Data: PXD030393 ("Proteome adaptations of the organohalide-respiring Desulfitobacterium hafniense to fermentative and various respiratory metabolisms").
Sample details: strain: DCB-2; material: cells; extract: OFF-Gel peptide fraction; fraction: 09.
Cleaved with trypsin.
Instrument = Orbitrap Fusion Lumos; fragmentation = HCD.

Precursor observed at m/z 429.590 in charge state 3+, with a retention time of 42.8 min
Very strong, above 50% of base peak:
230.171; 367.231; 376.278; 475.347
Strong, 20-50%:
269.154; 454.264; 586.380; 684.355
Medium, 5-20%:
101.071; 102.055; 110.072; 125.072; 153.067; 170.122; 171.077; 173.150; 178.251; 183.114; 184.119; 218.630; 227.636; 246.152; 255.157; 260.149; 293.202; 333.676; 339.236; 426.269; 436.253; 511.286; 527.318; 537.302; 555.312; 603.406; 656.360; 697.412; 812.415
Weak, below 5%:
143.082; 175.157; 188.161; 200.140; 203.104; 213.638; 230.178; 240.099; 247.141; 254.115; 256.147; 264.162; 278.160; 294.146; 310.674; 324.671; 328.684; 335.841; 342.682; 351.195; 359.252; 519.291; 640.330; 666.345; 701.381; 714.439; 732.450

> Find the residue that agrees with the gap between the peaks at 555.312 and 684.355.
The peaks are 129.043 apart, matching glutamate (E) with residue mass 129.043.

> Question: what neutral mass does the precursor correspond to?
The expression (m/z − 1.00728) × 3 evaluates to 1285.748 Da.

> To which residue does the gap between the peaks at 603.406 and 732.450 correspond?
The residue matching the gap of 129.044 is glutamate (E), residue mass 129.043.

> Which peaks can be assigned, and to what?
Q immonium: 101.07
E immonium: 102.06
H immonium: 110.07
b1^2: 184.12
b2-H2O^2: 218.63
b2^2: 227.64
intact tag: 230.17
b3-H2O^2: 269.15
b3^2: 278.16
b4-H2O^2: 333.68
a1: 339.24
b4^2: 342.68
y1-NH3: 359.25
b1: 367.23
y1: 376.28
a2: 426.27
b2-H2O: 436.25
b2: 454.26
y2: 475.35
a3: 527.32
b3-H2O: 537.30
b3: 555.31
y3-NH3: 586.38
y3: 603.41
a4: 656.36
b4-H2O: 666.35
b4: 684.36
y4-H2O: 714.44
y4: 732.45
b5: 812.42

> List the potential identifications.
[TMT6plex]-HSTEQVK[TMT6plex] (99%)